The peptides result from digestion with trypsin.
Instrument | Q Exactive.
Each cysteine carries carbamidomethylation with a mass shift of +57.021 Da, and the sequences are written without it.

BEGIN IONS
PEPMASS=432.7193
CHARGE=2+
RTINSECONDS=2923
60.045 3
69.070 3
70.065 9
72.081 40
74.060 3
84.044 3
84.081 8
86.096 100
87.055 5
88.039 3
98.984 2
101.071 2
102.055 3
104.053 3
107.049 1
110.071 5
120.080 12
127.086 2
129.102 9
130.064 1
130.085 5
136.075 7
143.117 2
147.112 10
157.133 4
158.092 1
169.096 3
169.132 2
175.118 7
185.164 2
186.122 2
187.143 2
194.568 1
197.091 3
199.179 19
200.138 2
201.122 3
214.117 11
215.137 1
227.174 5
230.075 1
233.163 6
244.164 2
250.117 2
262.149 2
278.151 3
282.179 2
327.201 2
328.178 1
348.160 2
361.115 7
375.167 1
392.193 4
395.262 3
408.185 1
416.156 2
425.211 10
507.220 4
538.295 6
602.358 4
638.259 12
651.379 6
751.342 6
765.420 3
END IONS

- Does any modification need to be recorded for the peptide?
  Nope.

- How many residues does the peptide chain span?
  The peptide is 7 residues long.

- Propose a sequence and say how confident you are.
  * ILMDNMK | 0.99

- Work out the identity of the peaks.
  Imm-L/I	86.10
a2	199.18
y5	638.26
y1	147.11
y1-H2O	129.10
Imm-K-NH3	84.08
internal MDN	361.12
y6	751.34
Imm-N	87.06
y1-NH3	130.09
b2	227.17
y4	507.22
y3	392.19
Imm-M	104.05
Imm-D	88.04
y2	278.15
internal DN	230.08
y3-NH3	375.17
Further peaks fit a co-eluting peptide: VNLIYSR [z=2] - y1 175.12, b2 214.12, y2 262.15, b3 327.20, y3 425.21, y4 538.30, y5 651.38, y6 765.42